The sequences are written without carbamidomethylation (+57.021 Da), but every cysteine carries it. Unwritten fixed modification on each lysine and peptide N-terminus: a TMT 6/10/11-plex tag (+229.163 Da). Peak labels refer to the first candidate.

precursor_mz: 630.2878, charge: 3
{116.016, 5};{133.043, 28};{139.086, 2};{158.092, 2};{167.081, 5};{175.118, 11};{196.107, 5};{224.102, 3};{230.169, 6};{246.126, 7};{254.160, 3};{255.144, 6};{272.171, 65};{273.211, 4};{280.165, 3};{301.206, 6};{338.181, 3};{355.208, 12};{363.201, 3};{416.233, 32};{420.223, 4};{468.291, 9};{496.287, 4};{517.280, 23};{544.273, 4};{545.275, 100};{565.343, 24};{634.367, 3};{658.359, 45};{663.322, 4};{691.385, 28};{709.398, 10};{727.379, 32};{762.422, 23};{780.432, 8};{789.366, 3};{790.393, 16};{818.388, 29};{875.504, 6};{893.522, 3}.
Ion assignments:
| m/z | ion |
|---|---|
| 133.04 | imm(C(cam)) |
| 158.09 | y1-NH3 |
| 175.12 | y1 |
| 230.17 | whole tag |
| 254.16 | y2-H2O |
| 255.14 | y2-NH3 |
| 272.17 | y2 |
| 273.21 | a1 |
| 301.21 | b1 |
| 355.21 | y3-H3PO4 |
| 416.23 | b2 |
| 468.29 | y4-H3PO4 |
| 517.28 | a3 |
| 545.28 | b3 |
| 565.34 | y5-H3PO4 |
| 658.36 | b4 |
| 663.32 | y5 |
| 789.37 | y7-H3PO4 |
| 790.39 | a5 |
| 818.39 | b5 |
Peptide call: ADEICIAGS[Phospho]PLT[Phospho]PR - near certain, 99%
Modifications: phosphorylation on S9 and phosphorylation on T12; Elemental formula: C71[13C]4H128N19[15N]O30P2S; Error: +0.5 ppm; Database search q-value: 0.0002; From protein: Retinoblastoma-like protein 2 (RBL2, Q08999); Residues: 631-644; Taxon: Homo sapiens; Observed mass: 1887.842 Da; Residues the ladder does not order: I6-S9, P10-T12

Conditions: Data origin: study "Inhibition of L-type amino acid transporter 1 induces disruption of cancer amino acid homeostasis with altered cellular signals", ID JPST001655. The material is from Homo sapiens. Tryptic phosphopeptides enriched by Fe(III)-IMAC, TMT 10-plex labeled, mixed, high pH C18 fractionated; nano LC-MS/MS on Q Exactive, MS2-based TMT quantitation. The sample: material: biliary tract cancer cells; strain: KKU-100; time: 30 min; extract: Fe(III)-IMAC phosphopeptide enrichment. Proteins were proteolysed with trypsin. The measurements were made on Q Exactive.